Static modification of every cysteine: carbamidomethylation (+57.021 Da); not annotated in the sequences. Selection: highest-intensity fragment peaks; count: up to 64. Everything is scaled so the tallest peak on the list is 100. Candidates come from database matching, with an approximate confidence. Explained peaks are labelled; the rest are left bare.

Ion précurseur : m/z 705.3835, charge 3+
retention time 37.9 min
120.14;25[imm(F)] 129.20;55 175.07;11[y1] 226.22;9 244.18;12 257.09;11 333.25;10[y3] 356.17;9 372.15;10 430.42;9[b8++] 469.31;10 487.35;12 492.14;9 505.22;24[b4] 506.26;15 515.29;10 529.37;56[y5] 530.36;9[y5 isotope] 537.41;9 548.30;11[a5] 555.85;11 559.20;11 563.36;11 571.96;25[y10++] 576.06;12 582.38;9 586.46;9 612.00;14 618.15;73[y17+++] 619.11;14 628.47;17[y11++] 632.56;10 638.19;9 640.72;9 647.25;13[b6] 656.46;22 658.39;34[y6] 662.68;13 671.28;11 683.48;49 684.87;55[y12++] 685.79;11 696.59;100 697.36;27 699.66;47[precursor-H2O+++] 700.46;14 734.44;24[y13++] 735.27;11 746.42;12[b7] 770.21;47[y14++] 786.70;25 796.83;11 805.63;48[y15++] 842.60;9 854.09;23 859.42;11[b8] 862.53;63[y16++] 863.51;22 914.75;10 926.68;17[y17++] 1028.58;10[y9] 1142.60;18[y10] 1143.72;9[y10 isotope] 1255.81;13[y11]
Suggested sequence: FDKNAAVLINNQKEPVGTR (99%)
Chemical formula: C92H152N28O29
Theoretical neutral mass: 2113.1280 Da
Error: +0.3 ppm
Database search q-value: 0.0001
Protein: Large ribosomal subunit protein uL14 (rplN, A9W4T0)
Position in protein: 79-97
Organism: Methylorubrum extorquens
Stretches of unproven order: F1-D2, N11-K13, P15-V16, G17-T18

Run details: The material is from Methylorubrum extorquens PA1. The sample: strain: PA1; material: bacterial cells. Protein cleavage by trypsin. Instrument used: Orbitrap Fusion. Fragmentation used: HCD. Low-resolution MS/MS; allow 0.5 m/z on fragment masses.